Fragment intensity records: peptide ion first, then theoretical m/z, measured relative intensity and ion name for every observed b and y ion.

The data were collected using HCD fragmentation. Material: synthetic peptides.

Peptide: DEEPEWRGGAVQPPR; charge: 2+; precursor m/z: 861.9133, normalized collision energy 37
175.119/27 (y1+)
245.077/47 (b2+)
272.172/10 (y2+)
369.224/51 (y3+)
374.119/13 (b3+)
469.270/5 (y9++)
471.172/2 (b4+)
497.283/12 (y4+)
562.310/84 (y10++)
564.241/1 (b10++)
596.352/6 (y5+)
600.215/2 (b5+)
626.831/2 (y11++)
675.357/100 (y12++)
724.410/10 (y7+)
739.879/32 (y13++)
781.432/61 (y8+)
786.294/2 (b6+)
804.400/65 (y14++)
942.395/4 (b7+)
1056.438/1 (b9+)
1127.475/6 (b10+)
1226.544/7 (b11+)
1354.602/11 (b12+)

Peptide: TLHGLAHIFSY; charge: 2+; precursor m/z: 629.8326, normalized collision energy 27
182.081/34 (y1+)
215.139/8 (b2+)
269.113/59 (y2+)
352.198/28 (b3+)
365.703/30 (b7++)
409.219/2 (b4+)
416.182/17 (y3+)
422.245/50 (b8++)
495.780/50 (b9++)
522.303/5 (b5+)
522.767/100 (y9++)
529.266/5 (y4+)
539.296/42 (b10++)
579.309/6 (y10++)
593.341/8 (b6+)
666.325/5 (y5+)
730.399/31 (b7+)
737.362/6 (y6+)
843.484/30 (b8+)
850.446/6 (y7+)
907.467/28 (y8+)
990.552/25 (b9+)
1044.526/16 (y9+)

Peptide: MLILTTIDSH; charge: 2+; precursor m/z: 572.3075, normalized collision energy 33
156.077/35 (y1+)
243.109/30 (y2+)
245.132/100 (b2+)
358.136/32 (y3+)
358.216/30 (b3+)
471.220/16 (y4+)
471.300/1 (b4+)
572.267/28 (y5+)
673.315/58 (y6+)
786.399/53 (y7+)
899.483/32 (y8+)
1012.567/5 (y9+)

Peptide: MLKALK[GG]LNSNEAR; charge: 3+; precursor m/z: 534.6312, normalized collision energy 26
175.119/4 (y1+)
245.132/24 (b2+)
246.156/17 (y2+)
288.640/3 (y5++)
345.662/5 (y6++)
373.227/6 (b3+)
375.199/11 (y3+)
400.247/19 (b6++)
402.204/5 (y7++)
444.264/15 (b4+)
456.789/12 (b7++)
489.242/26 (y4+)
513.810/13 (b8++)
523.273/33 (y8++)
557.348/26 (b5+)
576.274/78 (y5+)
579.815/10 (y9++)
614.348/2 (b10++)
615.333/21 (y10++)
678.869/3 (b11++)
679.381/100 (y11++)
690.317/82 (y6+)
735.923/48 (y12++)
799.486/17 (b6+)
803.401/34 (y7+)
912.570/6 (b7+)
1045.538/3 (y8+)
1229.660/3 (y10+)

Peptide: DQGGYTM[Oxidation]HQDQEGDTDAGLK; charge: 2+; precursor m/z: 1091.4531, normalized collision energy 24
388.255/100 (y4+)
604.330/60 (y6+)
776.378/40 (y8+)
906.341/20 (b8+)
969.910/80 (y18++)
1033.480/40 (y10+)
1033.940/100 (y19++)
1148.507/40 (y11+)
1149.427/20 (b10+)
1276.565/20 (y12+)
1413.624/40 (y13+)
1578.576/20 (b14+)
1794.651/40 (b16+)

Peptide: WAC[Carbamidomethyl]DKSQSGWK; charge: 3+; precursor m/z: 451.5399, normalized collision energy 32
147.113/61 (y1+)
258.124/10 (b2+)
331.142/5 (b5++)
333.192/22 (y2+)
390.214/25 (y3+)
410.719/11 (y7++)
468.233/20 (y8++)
477.246/60 (y4+)
533.181/4 (b4+)
548.248/89 (y9++)
583.767/100 (y10++)
605.304/16 (y5+)
692.336/85 (y6+)
748.308/3 (b6+)
820.431/24 (y7+)
935.458/43 (y8+)
1020.420/5 (b9+)
1095.489/3 (y9+)

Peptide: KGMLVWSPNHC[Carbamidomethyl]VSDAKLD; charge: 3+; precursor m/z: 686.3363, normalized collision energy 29
134.045/15 (y1+)
186.124/15 (b2+)
247.129/100 (y2+)
317.164/15 (b3+)
375.224/23 (y3+)
430.248/23 (b4+)
446.261/38 (y4+)
522.743/15 (y9++)
529.317/38 (b5+)
575.795/31 (b10++)
628.290/38 (y11++)
648.320/31 (y6+)
655.810/31 (b11++)
671.806/23 (y12++)
705.344/15 (b12++)
715.396/23 (b6+)
747.388/23 (y7+)
748.860/15 (b13++)
764.846/23 (y13++)
802.428/23 (b7+)
806.374/85 (b14++)
814.380/15 (y14++)
841.893/77 (b15++)
905.940/38 (b16++)
907.419/31 (y8+)
964.953/15 (y17++)
1013.524/31 (b9+)
1150.583/15 (b10+)

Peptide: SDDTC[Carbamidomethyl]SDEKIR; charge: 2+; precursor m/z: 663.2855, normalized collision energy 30
175.119/35 (y1+)
203.066/41 (b2+)
288.203/19 (y2+)
318.093/45 (b3+)
416.298/20 (y3+)
419.141/38 (b4+)
454.219/31 (y7++)
504.743/72 (y8++)
545.341/28 (y4+)
562.256/85 (y9++)
619.770/25 (y10++)
660.367/21 (y5+)
747.400/100 (y6+)
781.230/12 (b7+)
907.430/91 (y7+)

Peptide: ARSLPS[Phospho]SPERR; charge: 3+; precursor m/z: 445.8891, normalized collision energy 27
166.114/100 (y2++)
175.119/30 (y1+)
228.146/5 (b2+)
279.161/22 (y4++)
315.178/5 (b3+)
322.677/45 (y5++)
428.262/29 (b4+)
460.263/10 (y3+)
557.315/15 (y4+)

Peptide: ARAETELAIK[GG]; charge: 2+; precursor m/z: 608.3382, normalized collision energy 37
228.146/2 (b2+)
261.156/79 (y1+)
374.240/25 (y2+)
386.203/2 (b7++)
421.722/1 (b8++)
428.225/5 (b4+)
445.277/2 (y3+)
529.273/3 (b5+)
658.315/47 (b6+)
771.400/36 (b7+)
842.437/100 (b8+)
955.521/25 (b9+)

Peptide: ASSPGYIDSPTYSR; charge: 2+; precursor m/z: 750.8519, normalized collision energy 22
262.151/1 (y2+)
563.246/5 (b6+)
623.315/6 (y5+)
628.301/100 (y11++)
671.817/31 (y12++)
676.330/4 (b7+)
710.347/7 (y6+)
791.357/1 (b8+)
825.374/14 (y7+)
878.389/1 (b9+)
938.458/12 (y8+)
1101.521/3 (y9+)
1158.543/2 (y10+)
1255.595/4 (y11+)